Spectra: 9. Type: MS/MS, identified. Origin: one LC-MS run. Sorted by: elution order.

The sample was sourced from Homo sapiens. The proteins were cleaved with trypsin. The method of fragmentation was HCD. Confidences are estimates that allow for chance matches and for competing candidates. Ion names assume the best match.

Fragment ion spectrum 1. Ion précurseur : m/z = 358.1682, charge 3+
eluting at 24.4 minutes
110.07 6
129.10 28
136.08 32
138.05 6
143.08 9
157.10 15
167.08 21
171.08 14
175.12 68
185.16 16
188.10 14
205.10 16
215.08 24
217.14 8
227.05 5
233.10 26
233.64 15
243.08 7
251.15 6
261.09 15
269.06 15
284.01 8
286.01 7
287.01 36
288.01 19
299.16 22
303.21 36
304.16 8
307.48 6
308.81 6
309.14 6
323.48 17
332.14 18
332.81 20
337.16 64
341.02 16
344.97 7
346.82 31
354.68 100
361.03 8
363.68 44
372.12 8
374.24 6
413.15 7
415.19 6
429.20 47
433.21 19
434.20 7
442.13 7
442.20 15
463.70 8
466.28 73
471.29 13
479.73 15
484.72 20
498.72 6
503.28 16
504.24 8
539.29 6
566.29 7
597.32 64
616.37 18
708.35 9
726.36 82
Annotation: 175.12 y1 +R, 303.21 y2 +K, 466.28 y3 +Y, 233.64 y3(2+), 597.32 y4 +M, 299.16 y4(2+), 726.36 y5 +E, 363.68 y5(2+), 429.20 y6(2+) +M, 479.73 y7(2+) +T, 708.35 y5-H2O, 354.68 y5-H2O(2+), 188.10 a2, 205.10 internal TM-CO, 215.08 internal TM-H2O, 233.10 internal TM, 243.08 internal ME-H2O, 261.09 internal ME, 136.08 imm Y
Call: NTMEMYKR [99%]
Error: -1.3 ppm | Matched intensity: 54%

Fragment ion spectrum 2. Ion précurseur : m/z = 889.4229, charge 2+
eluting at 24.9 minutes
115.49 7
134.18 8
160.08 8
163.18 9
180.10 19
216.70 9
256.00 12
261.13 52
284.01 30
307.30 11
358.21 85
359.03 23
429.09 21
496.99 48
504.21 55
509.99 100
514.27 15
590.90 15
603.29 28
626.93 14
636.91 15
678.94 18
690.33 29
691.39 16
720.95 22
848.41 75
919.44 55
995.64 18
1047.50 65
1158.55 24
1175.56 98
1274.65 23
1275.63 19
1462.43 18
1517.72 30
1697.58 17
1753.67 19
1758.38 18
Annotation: 358.21 y3 +PNK, 690.33 y7, 848.41 y9 +SA, 919.44 y10 +A, 1047.50 y11 +Q, 1517.72 y15, 261.13 b2 +IM[Oxidation], 504.21 b4 +DQ, 1158.55 y12-NH3
Call: IM[Oxidation]DQVQQASASSSAPNK [99%]
Error: +0.0 ppm | Matched intensity: 41%

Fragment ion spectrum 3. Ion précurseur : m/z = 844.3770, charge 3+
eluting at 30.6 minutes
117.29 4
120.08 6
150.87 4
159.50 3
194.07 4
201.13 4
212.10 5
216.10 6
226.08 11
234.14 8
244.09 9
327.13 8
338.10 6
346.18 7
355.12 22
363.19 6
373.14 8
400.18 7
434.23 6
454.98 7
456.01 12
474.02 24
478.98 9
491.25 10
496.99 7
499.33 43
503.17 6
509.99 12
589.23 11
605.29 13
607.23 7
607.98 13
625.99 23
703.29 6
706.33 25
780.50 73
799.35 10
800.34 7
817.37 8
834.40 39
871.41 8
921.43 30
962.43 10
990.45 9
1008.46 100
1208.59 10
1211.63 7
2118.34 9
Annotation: 234.14 y2 +SK, 363.19 y3 +E, 434.23 y4 +A, 491.25 y5 +G, 605.29 y6 +N, 706.33 y7 +T, 834.40 y9 +GA, 921.43 y10 +S, 1008.46 y11 +S, 1208.59 y13 +TV, 244.09 b2 +EN, 373.14 b3 +E, 607.23 b5 +FS, 817.37 y9-NH3, 990.45 y11-H2O, 226.08 b2-H2O, 355.12 b3-H2O, 503.17 b4-NH3, 589.23 b5-H2O, 216.10 a2, 201.13 internal TV, 400.18 internal SPTN, 120.08 imm F
Call: ENEFSPTNSTSQTVSSGATNGAESK selected as M+1 [90%]
Matched intensity: 53%

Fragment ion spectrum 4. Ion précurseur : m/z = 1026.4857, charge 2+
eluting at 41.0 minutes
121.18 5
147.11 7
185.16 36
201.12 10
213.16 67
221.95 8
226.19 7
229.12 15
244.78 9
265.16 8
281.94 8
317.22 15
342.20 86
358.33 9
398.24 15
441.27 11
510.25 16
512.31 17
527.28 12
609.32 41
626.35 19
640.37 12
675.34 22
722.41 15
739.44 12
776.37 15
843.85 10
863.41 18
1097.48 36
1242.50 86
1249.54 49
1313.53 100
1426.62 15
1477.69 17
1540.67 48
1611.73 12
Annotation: 147.11 y1 +K, 317.22 y3 +GI, 1242.50 y11, 1313.53 y12 +A, 1426.62 y13 +L, 1540.67 y14 +N, 213.16 b2 +LV, 342.20 b3 +E, 441.27 b4 +V, 512.31 b5 +A, 626.35 b6 +N, 739.44 b7 +L, 609.32 b6-NH3, 722.41 b7-NH3, 185.16 a2, 201.12 internal VE-CO, 229.12 internal VE, 398.24 internal VANL
Call: LVEVANLAC[Carbamidomethyl]SMSTN[Deamidated]EDGIK [99%]
Error: +0.8 ppm | Matched intensity: 69%

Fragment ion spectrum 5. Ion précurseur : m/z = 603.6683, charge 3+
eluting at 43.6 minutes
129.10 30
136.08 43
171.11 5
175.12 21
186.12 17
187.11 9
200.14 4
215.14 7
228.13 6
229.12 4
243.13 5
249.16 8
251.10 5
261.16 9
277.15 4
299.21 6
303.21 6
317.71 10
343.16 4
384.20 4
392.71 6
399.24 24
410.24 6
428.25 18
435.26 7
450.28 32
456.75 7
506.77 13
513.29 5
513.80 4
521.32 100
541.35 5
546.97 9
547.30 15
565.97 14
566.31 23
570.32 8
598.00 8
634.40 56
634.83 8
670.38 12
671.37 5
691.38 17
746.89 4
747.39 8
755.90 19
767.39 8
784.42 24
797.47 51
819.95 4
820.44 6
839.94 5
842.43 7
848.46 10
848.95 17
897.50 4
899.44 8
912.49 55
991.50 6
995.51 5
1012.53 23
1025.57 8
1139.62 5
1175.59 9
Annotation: 175.12 y1 +R, 303.21 y2 +K, 450.28 y3 +F, 521.32 y4 +A, 261.16 y4(2+), 634.40 y5 +L, 317.71 y5(2+), 797.47 y6 +Y, 399.24 y6(2+), 912.49 y7 +D, 456.75 y7(2+), 1025.57 y8 +L, 513.29 y8(2+), 1139.62 y9 +N, 570.32 y9(2+), 634.83 y10(2+) +E, 691.38 y11(2+) +L, 755.90 y12(2+) +E, 819.95 y13(2+) +K, 546.97 y13(3+), 848.46 y14(2+) +G, 565.97 y14(3+), 171.11 b2 +LG, 299.21 b3 +K, 428.25 b4 +E, 670.38 b6 +LE, 784.42 b7 +N, 392.71 b7(2+), 897.50 b8 +L, 1012.53 b9 +D, 506.77 b9(2+), 1175.59 b10 +Y, 746.89 y12-H2O(2+), 747.39 y12-NH3(2+), 839.94 y14-NH3(2+), 410.24 b4-H2O, 767.39 b7-NH3, 384.20 b7-NH3(2+), 995.51 b9-NH3, 598.00 parent-NH3(3+), 186.12 internal GK, 200.14 internal NL-CO, 215.14 internal EL-CO, 228.13 internal NL, 229.12 internal LD, 243.13 internal EL, 249.16 internal YL-CO, 277.15 internal YL, 343.16 internal NLD, 136.08 imm Y, 547.30 y13(3+) M+1, 566.31 y14(3+) M+1, 820.44 y13(2+) M+1, 848.95 y14(2+) M+1
Call: LGKELENLDYLAFKR [99%]
Error: -0.1 ppm | Matched intensity: 90%

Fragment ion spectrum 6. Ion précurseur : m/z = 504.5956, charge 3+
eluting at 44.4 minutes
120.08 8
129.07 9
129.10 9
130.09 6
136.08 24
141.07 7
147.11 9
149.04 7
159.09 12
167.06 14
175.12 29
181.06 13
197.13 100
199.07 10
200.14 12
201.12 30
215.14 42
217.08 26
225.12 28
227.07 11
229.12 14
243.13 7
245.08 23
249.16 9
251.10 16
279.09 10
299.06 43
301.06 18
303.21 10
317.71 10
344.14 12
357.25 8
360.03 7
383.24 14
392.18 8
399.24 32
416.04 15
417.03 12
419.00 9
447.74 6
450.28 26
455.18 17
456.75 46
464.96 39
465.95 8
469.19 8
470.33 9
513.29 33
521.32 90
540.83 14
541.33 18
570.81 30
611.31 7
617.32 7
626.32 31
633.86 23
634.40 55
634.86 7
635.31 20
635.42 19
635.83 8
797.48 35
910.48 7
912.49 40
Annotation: 175.12 y1 +R, 303.21 y2 +K, 450.28 y3 +F, 521.32 y4 +A, 634.40 y5 +L, 317.71 y5(2+), 399.24 y6(2+) +Y, 912.49 y7 +D, 456.75 y7(2+), 513.29 y8(2+) +L, 570.81 y9(2+) +N[Deamidated], 243.13 b2 +EL, 447.74 y7-H2O(2+), 626.32 y10-H2O(2+), 225.12 b2-H2O, 469.19 b4-H2O, 215.14 a2, 201.12 internal N[Deamidated]L-CO, 217.08 internal EN[Deamidated]-CO, 227.07 internal EN[Deamidated]-H2O, 229.12 internal N[Deamidated]L, 245.08 internal EN[Deamidated], 251.10 internal DY-CO, 279.09 internal DY, 344.14 internal N[Deamidated]LD, 392.18 internal LDY, 120.08 imm F, 136.08 imm Y
Call: ELEN[Deamidated]LDYLAFKR [99%]
Error: -1.2 ppm | Matched intensity: 55%

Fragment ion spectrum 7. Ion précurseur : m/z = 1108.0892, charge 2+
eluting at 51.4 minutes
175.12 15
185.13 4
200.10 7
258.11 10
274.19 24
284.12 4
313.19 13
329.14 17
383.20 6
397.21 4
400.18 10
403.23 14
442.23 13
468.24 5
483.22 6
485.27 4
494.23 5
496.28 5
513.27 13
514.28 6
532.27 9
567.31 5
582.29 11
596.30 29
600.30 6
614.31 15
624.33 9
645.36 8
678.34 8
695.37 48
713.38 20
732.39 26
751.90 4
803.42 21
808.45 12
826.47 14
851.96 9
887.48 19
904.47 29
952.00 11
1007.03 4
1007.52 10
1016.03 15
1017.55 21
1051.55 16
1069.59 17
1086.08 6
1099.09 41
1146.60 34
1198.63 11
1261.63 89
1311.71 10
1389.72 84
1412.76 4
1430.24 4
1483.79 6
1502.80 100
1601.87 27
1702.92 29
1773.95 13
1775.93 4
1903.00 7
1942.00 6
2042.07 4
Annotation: 175.12 y1 +R, 274.19 y2 +V, 403.23 y3 +E, 532.27 y4 +E, 645.36 y5 +L, 732.39 y6 +S, 803.42 y7 +A, 904.47 y8 +T, 1017.55 y9 +L, 1146.60 y10 +E, 1261.63 y11 +D, 1389.72 y12 +K, 695.37 y12(2+), 1502.80 y13 +L, 751.90 y13(2+), 1601.87 y14 +V, 1702.92 y15 +T, 851.96 y15(2+), 1773.95 y16 +A, 887.48 y16(2+), 1903.00 y17 +E, 952.00 y17(2+), 1016.03 y18(2+) +Q, 1051.55 y19(2+) +A, 185.13 b2 +IA, 313.19 b3 +Q, 442.23 b4 +E, 513.27 b5 +A, 614.31 b6 +T, 713.38 b7 +V, 826.47 b8 +L, 1069.59 b10 +KD, 1198.63 b11 +E, 1311.71 b12 +L, 1412.76 b13 +T, 1483.79 b14 +A, 1942.00 b18, 1007.03 y18-H2O(2+), 1007.52 y18-NH3(2+), 596.30 b6-H2O, 808.45 b8-H2O, 485.27 a5, 1099.09 parent-H2O(2+), 200.10 internal AQ, 258.11 internal QE, 329.14 internal AQE, 400.18 internal AQEA
Call: IAQEATVLKDELTASLEEVR [99%]
Error: -4.7 ppm | Matched intensity: 91%

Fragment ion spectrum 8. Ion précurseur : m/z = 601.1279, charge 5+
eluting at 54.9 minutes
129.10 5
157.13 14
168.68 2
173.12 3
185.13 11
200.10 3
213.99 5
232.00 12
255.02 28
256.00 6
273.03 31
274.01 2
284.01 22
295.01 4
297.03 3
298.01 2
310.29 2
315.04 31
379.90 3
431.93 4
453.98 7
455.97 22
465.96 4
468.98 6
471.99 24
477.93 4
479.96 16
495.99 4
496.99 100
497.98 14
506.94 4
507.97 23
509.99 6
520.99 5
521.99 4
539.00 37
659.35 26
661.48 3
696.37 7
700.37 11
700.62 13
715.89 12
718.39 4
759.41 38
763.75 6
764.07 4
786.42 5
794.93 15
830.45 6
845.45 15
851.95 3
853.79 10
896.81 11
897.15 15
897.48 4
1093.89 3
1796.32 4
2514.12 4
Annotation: 659.35 y11(2+), 715.89 y12(2+) +L, 759.41 y13(2+) +S, 794.93 y14(2+) +A, 845.45 y15(2+) +T, 853.79 y23(3+), 896.81 y24(3+) +E, 185.13 b2 +IA, 129.10 y1-H2O, 786.42 y7-H2O, 157.13 a2
Call: IAQEATVLKDELTASLEEVRKESEALK selected as M+1 [90%]
Matched intensity: 23%

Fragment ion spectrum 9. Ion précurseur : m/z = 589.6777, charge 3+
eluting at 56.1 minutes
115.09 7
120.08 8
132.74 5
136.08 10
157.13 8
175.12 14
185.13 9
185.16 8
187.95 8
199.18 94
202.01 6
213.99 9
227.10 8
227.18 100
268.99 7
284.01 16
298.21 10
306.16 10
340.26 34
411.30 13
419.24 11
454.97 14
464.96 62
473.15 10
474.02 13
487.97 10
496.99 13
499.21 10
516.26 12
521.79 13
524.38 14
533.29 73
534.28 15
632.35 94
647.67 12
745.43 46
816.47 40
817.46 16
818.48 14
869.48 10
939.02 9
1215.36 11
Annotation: 175.12 y1 +R, 306.16 y2 +M, 419.24 y3 +I, 533.29 y4 +N, 632.35 y5 +V, 745.43 y6 +L, 816.47 y7 +A, 521.79 y9(2+) +PQ[Deamidated], 227.18 b2 +LI, 340.26 b3 +I, 524.38 b5 +LA, 516.26 y4-NH3, 818.48 y16-H2O(2+), 199.18 a2, 157.13 internal LA-CO, 185.13 internal LA, 227.10 internal PQ[Deamidated], 298.21 internal ILA, 411.30 internal IILA
Call: LIILASGGPQ[Deamidated]ALVNIMR [99%]
Error: -0.7 ppm | Matched intensity: 68%